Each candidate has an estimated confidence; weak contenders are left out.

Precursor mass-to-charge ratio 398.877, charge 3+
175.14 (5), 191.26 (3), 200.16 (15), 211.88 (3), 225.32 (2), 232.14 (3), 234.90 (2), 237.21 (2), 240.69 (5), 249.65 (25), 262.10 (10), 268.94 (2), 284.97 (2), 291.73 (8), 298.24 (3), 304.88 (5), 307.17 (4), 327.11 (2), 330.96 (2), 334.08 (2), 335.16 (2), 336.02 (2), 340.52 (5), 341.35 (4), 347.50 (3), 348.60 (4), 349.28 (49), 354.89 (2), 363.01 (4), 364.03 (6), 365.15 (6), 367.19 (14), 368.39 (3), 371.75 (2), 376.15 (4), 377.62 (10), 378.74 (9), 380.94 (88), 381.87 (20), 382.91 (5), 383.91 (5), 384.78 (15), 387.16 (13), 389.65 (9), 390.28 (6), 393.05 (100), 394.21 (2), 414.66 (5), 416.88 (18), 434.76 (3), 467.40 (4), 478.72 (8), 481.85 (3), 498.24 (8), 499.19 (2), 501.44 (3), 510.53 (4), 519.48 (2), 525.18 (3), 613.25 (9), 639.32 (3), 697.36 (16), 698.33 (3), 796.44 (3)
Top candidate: [TMT6plex]-HTNDVHSR (prob. 99%)
Modifications: a TMT 6/10/11-plex tag on the N-terminus; Calculated monoisotopic mass: 1193.6104 Da; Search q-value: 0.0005; From protein: 5'-nucleotidase (Nt5e, P21588); Position in protein: 35-42; Observed mass: 1193.609 Da; Termini: one end was not made by the enzyme
Marked peaks: 175.14: y1; 200.16: y3(2+); 249.65: y4(2+); 262.10: y2; 307.17: y5(2+); 349.28: b4(2+); 367.19: b1; 389.65: b5-H2O(2+); 393.05: p-H2O(3+); 414.66: y7(2+); 498.24: y4; 499.19: y4 isotope; 613.25: y5; 697.36: b4; 698.33: b4 isotope; 796.44: b5

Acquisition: Taxonomy: Rattus norvegicus. Experimental condition: strain: Han Wistar (RjHan:WI); time: 12 weeks on diet; diet: CDAA and CSAA animals mixed in one TMT plex. For digestion, trypsin was used. Run on Orbitrap Fusion Lumos, fragmented with CID. MS2 resolution: low (0.5 m/z tolerance).